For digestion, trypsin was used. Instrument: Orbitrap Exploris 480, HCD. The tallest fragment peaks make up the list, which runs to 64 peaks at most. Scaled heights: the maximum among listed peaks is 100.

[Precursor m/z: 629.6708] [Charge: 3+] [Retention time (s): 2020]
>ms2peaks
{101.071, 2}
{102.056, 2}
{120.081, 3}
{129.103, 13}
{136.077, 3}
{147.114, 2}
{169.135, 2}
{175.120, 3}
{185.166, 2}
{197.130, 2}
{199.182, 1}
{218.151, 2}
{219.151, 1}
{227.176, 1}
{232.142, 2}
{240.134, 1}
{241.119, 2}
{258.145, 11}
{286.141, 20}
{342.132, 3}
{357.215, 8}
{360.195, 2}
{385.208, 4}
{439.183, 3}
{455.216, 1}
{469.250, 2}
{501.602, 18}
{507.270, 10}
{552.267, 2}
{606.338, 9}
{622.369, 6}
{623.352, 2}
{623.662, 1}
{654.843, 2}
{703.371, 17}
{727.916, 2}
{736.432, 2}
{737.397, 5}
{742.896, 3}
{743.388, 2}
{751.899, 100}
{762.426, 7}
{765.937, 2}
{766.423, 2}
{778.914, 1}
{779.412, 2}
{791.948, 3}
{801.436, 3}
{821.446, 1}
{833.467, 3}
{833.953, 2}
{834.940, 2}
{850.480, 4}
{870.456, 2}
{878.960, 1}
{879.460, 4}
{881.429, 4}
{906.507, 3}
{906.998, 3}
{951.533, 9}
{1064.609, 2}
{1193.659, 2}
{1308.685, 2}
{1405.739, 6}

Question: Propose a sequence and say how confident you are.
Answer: N(deam)GIVPPDEITLDYVKGR (high, 95%)

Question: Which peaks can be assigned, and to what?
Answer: 102.056 imm(E), 136.077 imm(Y), 169.135 internal VP-CO, 175.120 y1, 197.130 internal VP, 232.142 y2, 258.145 a3, 286.141 b3, 342.132 internal PDE, 357.215 a4, 360.195 y6-H2O²⁺, 385.208 b4, 439.183 internal PPDE, 455.216 internal PDEI, 552.267 internal PPDEI, 622.369 y5, 623.662 prec-H2O³⁺, 654.843 y11²⁺, 703.371 y12²⁺, 737.397 y6, 742.896 y13-H2O²⁺, 743.388 y13-NH3²⁺, 751.899 y13²⁺, 801.436 y14²⁺, 850.480 y7, 951.533 y8, 1064.609 y9, 1193.659 y10, 1308.685 y11, 1405.739 y12